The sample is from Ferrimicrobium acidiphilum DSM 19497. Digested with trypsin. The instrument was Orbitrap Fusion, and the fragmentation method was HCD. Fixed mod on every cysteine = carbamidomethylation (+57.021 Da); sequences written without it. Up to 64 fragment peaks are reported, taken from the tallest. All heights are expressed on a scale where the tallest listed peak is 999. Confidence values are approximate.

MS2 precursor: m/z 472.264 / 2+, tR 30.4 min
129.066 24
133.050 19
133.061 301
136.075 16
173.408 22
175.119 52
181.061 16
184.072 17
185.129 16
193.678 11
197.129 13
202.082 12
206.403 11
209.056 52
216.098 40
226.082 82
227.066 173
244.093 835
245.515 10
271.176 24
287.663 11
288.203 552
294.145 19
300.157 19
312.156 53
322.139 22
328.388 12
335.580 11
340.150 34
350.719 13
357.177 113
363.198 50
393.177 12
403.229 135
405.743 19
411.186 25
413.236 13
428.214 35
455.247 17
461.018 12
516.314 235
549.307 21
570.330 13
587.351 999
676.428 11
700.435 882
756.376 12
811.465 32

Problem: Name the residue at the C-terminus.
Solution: R, arginine.

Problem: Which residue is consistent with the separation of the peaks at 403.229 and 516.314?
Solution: Taking the difference yields 113.085, in agreement with leucine or isoleucine (L/I), residue mass 113.084.

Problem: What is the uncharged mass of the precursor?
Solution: The neutral mass is 942.513 Da, from (m/z − 1.00728) × 2.

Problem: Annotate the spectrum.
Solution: {"587.35": "y5", "700.44": "y6", "244.09": "b2", "288.20": "y2", "516.31": "y4", "227.07": "b2-NH3", "403.23": "y3", "357.18": "b3", "226.08": "b2-H2O", "175.12": "y1", "216.10": "a2", "428.21": "b4", "340.15": "b3-NH3", "811.47": "y7-NH3", "411.19": "b4-NH3", "271.18": "y2-NH3", "300.16": "int ALD", "405.74": "y7-H2O²⁺", "185.13": "int IA", "350.72": "y6²⁺", "413.24": "int IALD", "570.33": "y5-NH3"}

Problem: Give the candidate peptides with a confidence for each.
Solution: DQIALDLR
Confidence in the match: high, 99%

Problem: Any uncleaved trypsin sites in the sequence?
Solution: None were missed.

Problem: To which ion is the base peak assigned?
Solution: Peak at m/z 587.351, assigned y5: the last 5 residues (ALDLR), charge 1+.